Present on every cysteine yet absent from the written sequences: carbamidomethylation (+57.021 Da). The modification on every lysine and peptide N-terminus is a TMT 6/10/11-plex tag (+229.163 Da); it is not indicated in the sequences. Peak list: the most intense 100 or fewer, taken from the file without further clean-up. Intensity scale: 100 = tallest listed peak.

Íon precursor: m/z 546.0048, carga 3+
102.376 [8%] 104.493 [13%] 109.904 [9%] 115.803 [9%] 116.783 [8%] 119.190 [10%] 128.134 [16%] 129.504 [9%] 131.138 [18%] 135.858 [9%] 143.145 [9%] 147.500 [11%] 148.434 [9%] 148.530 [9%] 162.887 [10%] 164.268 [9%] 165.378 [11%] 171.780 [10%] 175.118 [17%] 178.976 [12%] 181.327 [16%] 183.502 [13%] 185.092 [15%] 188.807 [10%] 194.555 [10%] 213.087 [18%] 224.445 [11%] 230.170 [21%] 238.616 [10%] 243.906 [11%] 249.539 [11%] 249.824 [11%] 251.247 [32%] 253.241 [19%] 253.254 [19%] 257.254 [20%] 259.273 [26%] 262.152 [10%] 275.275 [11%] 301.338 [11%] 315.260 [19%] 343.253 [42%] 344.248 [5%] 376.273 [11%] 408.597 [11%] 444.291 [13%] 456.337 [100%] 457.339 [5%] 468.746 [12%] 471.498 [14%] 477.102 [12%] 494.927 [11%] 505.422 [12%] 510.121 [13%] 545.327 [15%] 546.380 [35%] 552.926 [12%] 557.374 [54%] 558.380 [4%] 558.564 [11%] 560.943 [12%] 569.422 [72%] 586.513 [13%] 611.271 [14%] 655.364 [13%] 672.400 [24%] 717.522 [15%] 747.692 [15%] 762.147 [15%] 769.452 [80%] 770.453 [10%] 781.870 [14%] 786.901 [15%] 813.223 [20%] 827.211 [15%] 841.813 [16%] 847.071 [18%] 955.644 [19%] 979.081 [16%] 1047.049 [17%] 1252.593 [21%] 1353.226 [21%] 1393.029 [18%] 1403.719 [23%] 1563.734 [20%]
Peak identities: y1 +R at 175.118, y4 +GVL at 444.291, y5 +I at 557.374, y6 +D at 672.400, y7 +P at 769.452, b1 +L at 343.253, b2 +L at 456.337, b3 +L at 569.422, a1 at 315.260, cleaved tag at 230.170, reporter ion at 128.134, reporter ion at 131.138, b2 iso1 at 457.339, y5 iso1 at 558.380, y7 iso1 at 770.453
Top candidate: LLLPSNPDIGVLR [0.99]
Modified residues: only the fixed ones
Monoisotopic mass: 1634.9922 Da
Precursor mass error: +0.2 ppm
Intensity explained: 34%
Backbone bonds with an ion: 8 of 12
Neutral mass: 1634.993 Da
Order not fixed by the main ion series: P4-N6, G10-L12

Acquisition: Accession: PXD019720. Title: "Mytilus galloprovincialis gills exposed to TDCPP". The biological material was derived from Mytilus galloprovincialis. The sample: run type: fraction series; material: gills; mixed conditions: control, solvent control (acetone) and TDCPP 10 µg/L at 7 and 28 days; extract: high pH reversed-phase peptide fraction; fraction: fraction 7. The enzyme used for digestion was trypsin. The peptides were measured on LTQ Orbitrap Elite.